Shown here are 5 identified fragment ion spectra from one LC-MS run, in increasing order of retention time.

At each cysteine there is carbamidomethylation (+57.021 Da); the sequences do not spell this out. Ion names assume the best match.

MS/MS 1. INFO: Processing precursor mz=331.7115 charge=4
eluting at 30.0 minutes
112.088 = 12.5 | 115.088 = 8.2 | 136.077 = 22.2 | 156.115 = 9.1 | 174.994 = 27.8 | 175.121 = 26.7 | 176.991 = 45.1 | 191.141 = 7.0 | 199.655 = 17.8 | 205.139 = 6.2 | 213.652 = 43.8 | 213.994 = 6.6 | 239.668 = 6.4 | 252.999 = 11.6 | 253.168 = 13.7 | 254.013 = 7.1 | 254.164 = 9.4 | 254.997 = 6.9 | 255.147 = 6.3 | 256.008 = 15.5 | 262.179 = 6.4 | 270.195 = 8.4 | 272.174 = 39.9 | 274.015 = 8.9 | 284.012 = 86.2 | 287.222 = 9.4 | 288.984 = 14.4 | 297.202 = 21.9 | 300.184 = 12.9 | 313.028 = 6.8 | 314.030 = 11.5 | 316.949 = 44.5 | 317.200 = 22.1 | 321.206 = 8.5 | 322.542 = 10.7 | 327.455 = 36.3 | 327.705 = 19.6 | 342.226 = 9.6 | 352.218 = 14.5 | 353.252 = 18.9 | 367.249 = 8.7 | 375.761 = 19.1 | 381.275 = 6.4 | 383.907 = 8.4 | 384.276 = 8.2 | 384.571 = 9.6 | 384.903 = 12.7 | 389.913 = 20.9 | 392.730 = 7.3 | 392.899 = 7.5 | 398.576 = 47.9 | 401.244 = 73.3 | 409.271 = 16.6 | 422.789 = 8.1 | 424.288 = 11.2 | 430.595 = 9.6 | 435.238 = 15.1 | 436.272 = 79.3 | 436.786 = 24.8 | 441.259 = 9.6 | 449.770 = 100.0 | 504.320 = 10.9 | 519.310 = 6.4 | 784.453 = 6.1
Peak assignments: 175.121 is y1, 272.174 is y2, 435.238 is y3, 401.244 is y6^2, 449.770 is y7^2, 300.184 is y7^3, 352.218 is y8^3, 270.195 is b2, 213.652 is b3^2, 262.179 is b4^2, 367.249 is b6^2, 297.202 is b7^3, 383.907 is b9^3, 254.164 is y2-H2O, 255.147 is y2-NH3, 784.453 is y6-NH3, 392.730 is y6-NH3^2, 441.259 is y7-NH3^2, 519.310 is y8-NH3^2, 253.168 is b2-NH3, 409.271 is b3-NH3, 205.139 is b3-NH3^2, 436.786 is b7-NH3^2, 327.455 is precursor-NH3^4, 112.088 is Imm-R-NH3, 136.077 is Imm-Y, 327.705 is precursor-NH3^4+i
Leading candidate: LRRPPLRYPR (firm, 99%)
Mass error: +9.1 ppm
Species: Homo sapiens

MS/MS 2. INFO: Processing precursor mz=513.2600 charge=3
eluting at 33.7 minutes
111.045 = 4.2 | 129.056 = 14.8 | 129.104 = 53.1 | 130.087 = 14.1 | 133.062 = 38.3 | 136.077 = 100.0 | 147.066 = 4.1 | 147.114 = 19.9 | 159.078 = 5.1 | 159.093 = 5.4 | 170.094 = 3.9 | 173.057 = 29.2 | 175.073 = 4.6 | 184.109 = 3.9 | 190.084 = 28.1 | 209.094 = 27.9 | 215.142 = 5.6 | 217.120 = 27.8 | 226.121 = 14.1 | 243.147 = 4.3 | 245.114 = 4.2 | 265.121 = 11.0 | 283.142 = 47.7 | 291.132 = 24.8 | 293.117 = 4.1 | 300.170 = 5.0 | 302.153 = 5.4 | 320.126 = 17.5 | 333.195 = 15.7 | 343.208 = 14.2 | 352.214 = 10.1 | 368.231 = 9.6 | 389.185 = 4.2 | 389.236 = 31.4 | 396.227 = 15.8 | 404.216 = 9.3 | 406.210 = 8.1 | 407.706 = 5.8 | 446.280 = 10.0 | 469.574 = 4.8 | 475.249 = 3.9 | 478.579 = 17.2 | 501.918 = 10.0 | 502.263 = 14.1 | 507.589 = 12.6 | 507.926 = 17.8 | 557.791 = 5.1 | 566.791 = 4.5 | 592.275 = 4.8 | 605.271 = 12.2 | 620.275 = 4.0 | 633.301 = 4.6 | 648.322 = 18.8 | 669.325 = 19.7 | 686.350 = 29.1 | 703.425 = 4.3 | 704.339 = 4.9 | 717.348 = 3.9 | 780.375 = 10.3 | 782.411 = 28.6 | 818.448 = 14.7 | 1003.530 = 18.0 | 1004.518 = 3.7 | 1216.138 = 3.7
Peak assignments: 147.114 is y1, 333.195 is y2, 446.280 is y3, 703.425 is y5, 352.214 is y5^2, 818.448 is y6, 1003.530 is y8, 502.263 is y8^2, 566.791 is y9^2, 648.322 is y10^2, 475.249 is y11^3, 243.147 is b2, 406.210 is b3, 592.275 is b5, 129.104 is y1-H2O, 130.087 is y1-NH3, 343.208 is y5-H2O^2, 226.121 is b2-NH3, 389.185 is b3-NH3, 507.589 is precursor-NH3^3, 136.077 is Imm-Y, 159.093 is Imm-W, 507.926 is precursor-NH3^3+i
Leading candidate: NKYQ(+0.98)GQDEKLWK (good, 90%)
Mass error: +0.6 ppm
Species: Homo sapiens

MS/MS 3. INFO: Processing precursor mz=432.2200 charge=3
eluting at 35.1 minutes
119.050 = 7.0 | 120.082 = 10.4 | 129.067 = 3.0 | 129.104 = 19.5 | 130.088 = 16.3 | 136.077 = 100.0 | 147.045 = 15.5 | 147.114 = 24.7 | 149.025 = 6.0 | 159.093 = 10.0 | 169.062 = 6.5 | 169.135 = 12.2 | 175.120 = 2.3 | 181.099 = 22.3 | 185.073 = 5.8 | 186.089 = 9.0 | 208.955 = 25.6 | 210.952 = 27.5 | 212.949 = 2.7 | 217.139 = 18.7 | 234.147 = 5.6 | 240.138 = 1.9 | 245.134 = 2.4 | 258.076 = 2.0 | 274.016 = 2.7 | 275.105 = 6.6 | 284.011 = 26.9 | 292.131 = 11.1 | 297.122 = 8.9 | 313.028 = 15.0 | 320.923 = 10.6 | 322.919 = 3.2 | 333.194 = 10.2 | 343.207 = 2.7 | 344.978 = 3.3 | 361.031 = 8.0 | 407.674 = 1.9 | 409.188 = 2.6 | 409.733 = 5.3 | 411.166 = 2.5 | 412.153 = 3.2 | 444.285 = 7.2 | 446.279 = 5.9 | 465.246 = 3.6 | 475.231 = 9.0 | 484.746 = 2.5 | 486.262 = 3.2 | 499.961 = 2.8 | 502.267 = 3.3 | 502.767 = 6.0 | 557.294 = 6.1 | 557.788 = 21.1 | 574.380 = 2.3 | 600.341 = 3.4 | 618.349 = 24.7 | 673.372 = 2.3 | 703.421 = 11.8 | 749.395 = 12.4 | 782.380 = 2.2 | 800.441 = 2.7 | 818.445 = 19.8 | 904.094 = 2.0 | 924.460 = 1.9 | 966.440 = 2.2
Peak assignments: 147.114 is y1, 333.194 is y2, 446.279 is y3, 574.380 is y4, 703.421 is y5, 818.445 is y6, 502.267 is y8^2, 292.131 is b2, 129.104 is y1-H2O, 130.088 is y1-NH3, 343.207 is y5-H2O^2, 800.441 is y6-H2O, 465.246 is y7-NH3^2, 557.294 is y9-H2O^2, 557.788 is y9-NH3^2, 275.105 is b2-NH3, 186.089 is internal QG, 486.262 is internal DEKL, 136.077 is Imm-Y, 159.093 is Imm-W
Leading candidate: YQGQDEKLWK (good, 90%)
Mass error: +2.2 ppm
Species: Homo sapiens

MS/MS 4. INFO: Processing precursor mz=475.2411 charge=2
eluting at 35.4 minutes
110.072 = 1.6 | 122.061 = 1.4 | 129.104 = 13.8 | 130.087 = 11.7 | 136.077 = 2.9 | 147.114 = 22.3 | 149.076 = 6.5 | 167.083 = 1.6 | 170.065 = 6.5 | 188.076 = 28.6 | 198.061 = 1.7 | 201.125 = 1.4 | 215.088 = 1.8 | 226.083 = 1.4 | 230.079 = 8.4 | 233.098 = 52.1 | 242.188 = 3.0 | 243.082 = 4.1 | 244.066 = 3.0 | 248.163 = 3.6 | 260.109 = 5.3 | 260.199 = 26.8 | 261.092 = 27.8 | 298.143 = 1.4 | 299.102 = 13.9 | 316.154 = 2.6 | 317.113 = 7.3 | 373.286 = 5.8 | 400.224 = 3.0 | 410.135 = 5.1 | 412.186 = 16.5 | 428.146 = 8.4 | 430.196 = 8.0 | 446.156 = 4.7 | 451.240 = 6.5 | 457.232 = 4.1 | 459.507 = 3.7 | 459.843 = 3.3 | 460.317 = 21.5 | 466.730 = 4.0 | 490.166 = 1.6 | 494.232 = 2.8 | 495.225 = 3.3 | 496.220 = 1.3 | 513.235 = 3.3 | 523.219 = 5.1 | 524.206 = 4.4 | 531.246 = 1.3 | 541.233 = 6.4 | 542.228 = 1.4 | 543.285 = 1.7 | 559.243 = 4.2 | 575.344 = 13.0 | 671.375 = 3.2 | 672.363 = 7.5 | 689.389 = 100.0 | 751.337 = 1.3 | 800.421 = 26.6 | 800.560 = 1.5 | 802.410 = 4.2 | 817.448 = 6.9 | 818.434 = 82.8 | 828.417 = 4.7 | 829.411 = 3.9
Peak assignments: 147.114 is y1, 260.199 is y2, 373.286 is y3, 460.317 is y4, 575.344 is y5, 689.389 is y6, 818.434 is y7, 261.092 is b2, 490.166 is b4, 129.104 is y1-H2O, 130.087 is y1-NH3, 242.188 is y2-H2O, 671.375 is y6-H2O, 672.363 is y6-NH3, 800.421 is y7-H2O, 243.082 is b2-H2O, 244.066 is b2-NH3, 233.098 is a2, 466.730 is precursor-NH3^2, 201.125 is internal SI, 230.079 is internal ND, 298.143 is internal DSI-H2O, 299.102 is internal NDS-H2O, 316.154 is internal DSI, 317.113 is internal NDS, 430.196 is internal NDSI, 446.156 is internal Q(+0.98)NDS
Leading candidate: MQ(+0.98)NDSILK (firm, 99%)
Mass error: +9.5 ppm
Species: Homo sapiens

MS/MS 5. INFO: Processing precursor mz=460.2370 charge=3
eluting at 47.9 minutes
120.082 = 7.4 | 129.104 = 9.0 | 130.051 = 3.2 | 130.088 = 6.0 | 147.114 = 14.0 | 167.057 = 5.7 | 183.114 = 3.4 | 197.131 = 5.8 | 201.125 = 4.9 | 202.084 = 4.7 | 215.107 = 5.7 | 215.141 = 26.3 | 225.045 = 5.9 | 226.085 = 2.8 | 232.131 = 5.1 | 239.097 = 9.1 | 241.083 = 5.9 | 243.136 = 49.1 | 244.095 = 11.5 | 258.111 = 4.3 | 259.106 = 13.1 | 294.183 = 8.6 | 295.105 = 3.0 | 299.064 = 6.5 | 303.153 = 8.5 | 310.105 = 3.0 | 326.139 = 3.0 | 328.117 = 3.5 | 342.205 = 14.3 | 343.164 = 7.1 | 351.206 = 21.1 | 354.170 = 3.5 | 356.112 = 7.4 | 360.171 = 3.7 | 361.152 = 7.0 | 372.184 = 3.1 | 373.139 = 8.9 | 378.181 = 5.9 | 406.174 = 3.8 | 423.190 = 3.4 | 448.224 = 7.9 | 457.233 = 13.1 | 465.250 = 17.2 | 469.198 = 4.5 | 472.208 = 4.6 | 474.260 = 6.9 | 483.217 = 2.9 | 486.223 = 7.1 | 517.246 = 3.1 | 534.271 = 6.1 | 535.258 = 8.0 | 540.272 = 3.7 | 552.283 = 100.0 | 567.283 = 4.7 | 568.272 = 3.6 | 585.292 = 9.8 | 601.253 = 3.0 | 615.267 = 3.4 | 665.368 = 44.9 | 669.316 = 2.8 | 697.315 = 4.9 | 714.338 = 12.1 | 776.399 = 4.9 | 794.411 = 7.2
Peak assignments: 147.114 is y1, 294.183 is y2, 351.206 is y3, 465.250 is y4, 552.283 is y5, 665.368 is y6, 794.411 is y7, 243.136 is b2, 342.205 is b3, 457.233 is b4, 585.292 is b5, 714.338 is b6, 129.104 is y1-H2O, 130.088 is y1-NH3, 448.224 is y4-NH3, 534.271 is y5-H2O, 535.258 is y5-NH3, 776.399 is y7-H2O, 567.283 is b5-H2O, 568.272 is b5-NH3, 697.315 is b6-NH3, 215.141 is a2, 183.114 is internal LS-H2O, 201.125 is internal LS, 202.084 is internal SN, 215.107 is internal VD, 244.095 is internal DQ, 258.111 is internal QE, 259.106 is internal SNG, 343.164 is internal VDQ, 373.139 is internal DQE, 406.174 is internal SNGF, 472.208 is internal EVDQ, 486.223 is internal DQEL, 120.082 is Imm-F
Leading candidate: LEVDQELSNGFK (firm, 99%)
Mass error: +8.4 ppm
Species: Homo sapiens

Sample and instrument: The sample was prepared from Homo sapiens. Enzyme: trypsin. Fragmentation used: HCD.